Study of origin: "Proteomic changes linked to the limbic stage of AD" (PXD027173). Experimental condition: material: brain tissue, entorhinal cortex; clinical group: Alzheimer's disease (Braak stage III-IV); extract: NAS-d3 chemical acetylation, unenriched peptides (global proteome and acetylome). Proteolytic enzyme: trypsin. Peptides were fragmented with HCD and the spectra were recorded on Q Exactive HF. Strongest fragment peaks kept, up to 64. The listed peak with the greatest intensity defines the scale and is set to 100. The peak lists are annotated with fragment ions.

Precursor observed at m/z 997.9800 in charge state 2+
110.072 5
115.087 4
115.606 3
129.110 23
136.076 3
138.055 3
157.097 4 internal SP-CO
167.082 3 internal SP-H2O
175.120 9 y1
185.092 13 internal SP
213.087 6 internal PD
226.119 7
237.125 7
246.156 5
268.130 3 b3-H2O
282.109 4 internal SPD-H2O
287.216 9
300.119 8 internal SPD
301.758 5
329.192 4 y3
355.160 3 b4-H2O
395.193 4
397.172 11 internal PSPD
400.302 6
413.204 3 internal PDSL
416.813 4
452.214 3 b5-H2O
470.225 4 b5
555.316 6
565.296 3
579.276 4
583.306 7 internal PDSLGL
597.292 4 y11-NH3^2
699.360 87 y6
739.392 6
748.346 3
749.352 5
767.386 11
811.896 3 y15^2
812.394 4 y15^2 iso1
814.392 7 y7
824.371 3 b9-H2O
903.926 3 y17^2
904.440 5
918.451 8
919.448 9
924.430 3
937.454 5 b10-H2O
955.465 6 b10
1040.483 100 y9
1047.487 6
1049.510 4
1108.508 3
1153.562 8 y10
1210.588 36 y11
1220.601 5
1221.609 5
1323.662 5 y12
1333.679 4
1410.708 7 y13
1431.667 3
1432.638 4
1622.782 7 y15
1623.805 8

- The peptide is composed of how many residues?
  Residues: 19.

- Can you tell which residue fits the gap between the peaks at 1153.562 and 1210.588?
  The gap comes to 57.026. The residue that fits is glycine (G), residue mass 57.021.

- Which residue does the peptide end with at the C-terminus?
  That is arginine (R).

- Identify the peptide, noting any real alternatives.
  TSPSPDSLGLPEDPC(cam)LGPR, 0.99

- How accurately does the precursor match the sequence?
  The error is +2.0 ppm, given a calculated m/z of 997.9780.

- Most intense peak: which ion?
  m/z 1040.483 is assigned as y9, that is, the last 9 residues (PEDPCLGPR), charge 1+.

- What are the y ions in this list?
  y1, y3, y6, y7, y9, y10, y11, y12, y13, y15 and y17.

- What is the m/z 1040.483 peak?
  m/z 1040.483 corresponds to y9, i.e. the last 9 residues (PEDPCLGPR), charge 1+.